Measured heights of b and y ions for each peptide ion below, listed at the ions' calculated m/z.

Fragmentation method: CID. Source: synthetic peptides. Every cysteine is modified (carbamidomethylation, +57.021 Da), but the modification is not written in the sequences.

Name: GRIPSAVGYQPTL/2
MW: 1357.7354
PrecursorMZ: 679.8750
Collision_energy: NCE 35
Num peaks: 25
214.130 1 b2
233.150 4 y2
327.214 4 b3
330.202 48 y3
369.716 1 b8²⁺
424.267 1 b4
451.248 1 b9²⁺
458.261 10 y4
511.299 2 b5
515.277 6 b10²⁺
563.804 6 b11²⁺
582.336 13 b6
614.328 30 b12²⁺
621.324 2 y5
651.364 1 y12²⁺
738.426 4 b8
777.414 6 y7
848.451 2 y8
901.489 27 b9
935.483 1 y9
1029.548 100 b10
1032.536 8 y10
1126.600 1 b11
1145.620 2 y11
1227.648 1 b12

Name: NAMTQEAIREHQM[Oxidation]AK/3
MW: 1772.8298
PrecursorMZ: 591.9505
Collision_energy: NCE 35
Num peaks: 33
183.096 1 y3²⁺
186.087 4 b2
218.150 1 y2
247.126 1 y4²⁺
315.655 1 y5²⁺
317.128 4 b3
365.185 1 y3
380.176 1 y6²⁺
418.175 2 b4
458.227 4 y7²⁺
493.244 2 y4
514.769 3 y8²⁺
546.234 1 b5
550.287 4 y9²⁺
572.774 4 b10²⁺
614.809 3 y10²⁺
630.303 1 y5
641.304 2 b11²⁺
675.277 1 b6
678.838 13 y11²⁺
705.333 1 b12²⁺
729.362 62 y12²⁺
746.314 1 b7
759.345 1 y6
794.882 100 y13²⁺
814.369 3 b14²⁺
830.401 7 y14²⁺
859.398 1 b8
915.447 1 y7
1015.499 1 b9
1028.531 1 y8
1099.568 1 y9
1144.542 1 b10

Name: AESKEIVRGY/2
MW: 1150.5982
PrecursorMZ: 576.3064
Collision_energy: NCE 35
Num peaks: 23
182.081 5 y1
201.087 4 b2
239.103 1 y2
288.119 2 b3
304.182 1 y5²⁺
368.703 1 y6²⁺
379.208 1 b7²⁺
395.204 11 y3
416.214 2 b4
432.751 8 y7²⁺
457.259 10 b8²⁺
476.267 100 y8²⁺
485.769 19 b9²⁺
494.272 19 y4
540.788 2 y9²⁺
545.257 10 b5
607.356 25 y5
658.341 6 b6
736.399 48 y6
757.409 5 b7
864.494 5 y7
951.526 11 y8
970.532 6 b9

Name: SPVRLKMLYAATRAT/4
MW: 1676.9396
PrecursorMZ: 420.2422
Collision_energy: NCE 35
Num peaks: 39
120.066 1 y1
174.106 1 y3²⁺
185.092 12 b2
191.103 1 y2
220.634 1 b4²⁺
224.629 3 y4²⁺
260.148 18 y5²⁺
284.160 1 b3
295.666 4 y6²⁺
309.193 1 b8³⁺
341.224 4 b6²⁺
347.204 7 y3
363.548 35 b9³⁺
377.198 2 y7²⁺
387.227 100 b10³⁺
413.569 3 y11³⁺
433.740 1 y8²⁺
440.262 3 b4
444.588 4 b12³⁺
448.251 42 y4
463.286 17 b8²⁺
465.603 1 y12³⁺
496.622 5 b13³⁺
499.260 10 y9²⁺
519.289 34 y5
520.301 26 b14³⁺
530.976 8 y14³⁺
544.818 87 b9²⁺
553.346 3 b5
563.308 1 y10²⁺
580.336 54 b10²⁺
590.326 6 y6
615.855 11 b11²⁺
666.379 1 b12²⁺
681.441 2 b6
753.389 1 y7
812.481 1 b7
925.565 1 b8
997.514 1 y9

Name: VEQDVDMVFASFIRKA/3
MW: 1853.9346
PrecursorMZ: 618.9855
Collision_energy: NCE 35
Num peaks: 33
218.150 1 y2
229.118 6 b2
244.171 1 y4²⁺
357.177 1 b3
361.221 1 y6²⁺
374.251 1 y3
396.740 1 y7²⁺
470.274 1 y8²⁺
472.204 1 b4
487.335 1 y4
571.272 2 b5
585.329 1 y10²⁺
634.404 1 y5
642.842 8 y11²⁺
686.299 1 b6
692.376 7 y12²⁺
721.436 1 y6
749.890 26 y13²⁺
792.473 1 y7
813.919 100 y14²⁺
817.340 1 b7
819.403 1 b14²⁺
878.440 14 y15²⁺
883.451 1 b15²⁺
916.408 1 b8
939.541 1 y8
1038.609 1 y9
1063.476 1 b9
1134.514 1 b10
1169.650 1 y10
1284.677 1 y11
1368.614 1 b12
1383.745 1 y12

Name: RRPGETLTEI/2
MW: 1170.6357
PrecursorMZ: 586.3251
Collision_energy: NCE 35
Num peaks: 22
261.145 1 y2
298.667 8 b5²⁺
313.210 9 b2
349.191 7 b6²⁺
362.192 3 y3
405.733 8 b7²⁺
410.262 1 b3
456.257 17 b8²⁺
467.284 4 b4
475.276 1 y4
508.275 12 y9²⁺
520.778 100 b9²⁺
576.324 1 y5
596.326 3 b5
697.374 1 b6
705.367 1 y6
762.388 1 y7
810.458 1 b7
859.441 14 y8
911.506 1 b8
1015.542 3 y9
1040.548 1 b9

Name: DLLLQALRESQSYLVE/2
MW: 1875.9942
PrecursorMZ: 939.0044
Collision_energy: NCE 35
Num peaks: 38
342.202 1 b3
360.213 7 y3
455.286 2 b4
462.287 1 b8²⁺
523.276 7 y4
526.809 1 b9²⁺
570.325 2 b10²⁺
583.345 1 b5
610.308 7 y5
612.317 1 y10²⁺
634.354 6 b11²⁺
654.382 3 b6
677.870 14 b12²⁺
711.865 1 y12²⁺
738.367 5 y6
759.402 21 b13²⁺
767.466 6 b7
768.407 3 y13²⁺
815.944 100 b14²⁺
824.949 1 y14²⁺
825.399 3 y7
865.478 75 b15²⁺
881.491 1 y15²⁺
923.567 8 b8
954.441 2 y8
1052.610 13 b9
1110.543 4 y9
1139.642 15 b10
1223.627 1 y10
1267.700 27 b11
1294.664 1 y11
1354.733 15 b12
1422.722 1 y12
1517.796 23 b13
1535.806 1 y13
1630.880 7 b14
1648.891 1 y14
1729.948 1 b15

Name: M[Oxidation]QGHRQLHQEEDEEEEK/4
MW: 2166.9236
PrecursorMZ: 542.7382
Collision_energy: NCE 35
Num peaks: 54
203.103 1 y3²⁺
252.119 1 b6³⁺
267.624 1 y4²⁺
276.101 21 b2
276.155 21 y2
289.813 1 b7³⁺
313.645 2 b5²⁺
332.145 1 y5²⁺
333.123 2 b3
335.500 1 b8³⁺
377.674 1 b6²⁺
378.186 12 b9³⁺
389.659 2 y6²⁺
405.198 6 y3
434.216 4 b7²⁺
434.509 4 y10³⁺
454.180 2 y7²⁺
464.214 38 b11³⁺
470.182 5 b4
472.204 4 y11³⁺
502.746 86 b8²⁺
534.241 43 y4
545.571 2 b13³⁺
566.775 8 b9²⁺
566.924 8 y13³⁺
582.731 9 y9²⁺
612.610 12 y14³⁺
626.283 7 b5
631.599 100 b15³⁺
631.617 100 y15³⁺
651.260 2 y10²⁺
663.283 21 y5
674.613 16 b16³⁺
695.818 10 b11²⁺
707.802 3 y11²⁺
753.331 19 b12²⁺
754.341 4 b6
771.831 2 y12²⁺
778.310 27 y6
817.852 20 b13²⁺
849.882 1 y13²⁺
867.425 3 b7
882.374 22 b14²⁺
907.353 16 y7
918.411 1 y14²⁺
946.895 7 b15²⁺
946.922 7 y15²⁺
1004.484 1 b8
1011.416 1 b16²⁺
1036.395 5 y8
1132.543 1 b9
1164.454 1 y9
1261.585 1 b10
1301.513 1 y10

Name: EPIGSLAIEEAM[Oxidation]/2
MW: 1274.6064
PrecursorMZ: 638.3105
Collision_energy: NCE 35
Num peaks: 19
227.103 1 b2
237.090 27 y2
340.187 5 b3
366.133 15 y3
397.208 1 b4
484.240 4 b5
495.176 69 y4
597.324 16 b6
608.260 40 y5
668.361 23 b7
679.297 21 y6
781.445 100 b8
792.381 11 y7
879.413 3 y8
910.488 43 b9
936.434 15 y9
1039.531 45 b10
1049.518 1 y10
1110.568 96 b11

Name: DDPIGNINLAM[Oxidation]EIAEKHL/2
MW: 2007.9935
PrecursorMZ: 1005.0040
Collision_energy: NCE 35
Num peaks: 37
328.114 1 b3
397.256 2 y3
441.198 1 b4
498.219 1 b5
526.298 2 y4
529.271 1 y9²⁺
597.336 4 y5
612.262 2 b6
699.376 1 y12²⁺
710.420 3 y6
725.346 5 b7
756.398 3 y13²⁺
784.909 12 y14²⁺
839.389 4 b8
839.462 4 y7
841.451 2 y15²⁺
870.927 1 b16²⁺
889.977 100 y16²⁺
939.457 7 b17²⁺
947.491 20 y17²⁺
952.473 4 b9
986.498 4 y8
1023.511 2 b10
1057.535 6 y9
1170.546 3 b11
1170.619 3 y10
1284.662 10 y11
1299.589 1 b12
1397.746 3 y12
1412.673 2 b13
1483.710 1 b14
1511.789 2 y13
1568.810 3 y14
1612.752 1 b15
1681.894 1 y15
1740.847 1 b16
1893.974 1 y17

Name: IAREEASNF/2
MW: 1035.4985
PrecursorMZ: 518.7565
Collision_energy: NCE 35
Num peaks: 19
166.086 19 y1
185.128 4 b2
280.129 38 y2
335.680 1 b6²⁺
341.230 19 b3
367.161 34 y3
379.196 5 b7²⁺
436.217 100 b8²⁺
438.198 24 y4
462.215 2 y8²⁺
470.272 7 b4
567.241 3 y5
599.315 35 b5
670.352 80 b6
696.284 8 y6
757.384 75 b7
852.385 14 y7
871.427 70 b8
923.422 3 y8

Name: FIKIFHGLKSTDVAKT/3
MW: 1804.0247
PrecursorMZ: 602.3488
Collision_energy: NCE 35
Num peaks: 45
195.131 1 b3²⁺
248.160 3 y2
261.160 4 b2
267.150 1 y5²⁺
319.198 1 y3
325.207 1 b5²⁺
361.190 1 y7²⁺
389.255 2 b3
393.737 1 b6²⁺
418.266 8 y4
422.247 1 b7²⁺
425.237 1 y8²⁺
478.789 3 b8²⁺
502.339 6 b4
510.290 17 y10²⁺
533.293 7 y5
542.837 19 b9²⁺
578.820 3 y11²⁺
586.353 4 b10²⁺
634.341 2 y6
636.877 1 b11²⁺
649.407 13 b5
652.354 9 y12²⁺
694.390 30 b12²⁺
708.896 19 y13²⁺
721.373 6 y7
743.924 13 b13²⁺
772.943 62 y14²⁺
779.443 100 b14²⁺
786.466 15 b6
829.485 4 y15²⁺
843.488 25 b7
843.490 25 b15²⁺
849.468 3 y8
956.572 6 b8
962.552 1 y9
1019.573 2 y10
1084.667 2 b9
1156.632 1 y11
1171.699 1 b10
1303.700 1 y12
1387.773 1 b12
1416.785 1 y13
1486.842 1 b13
1557.879 1 b14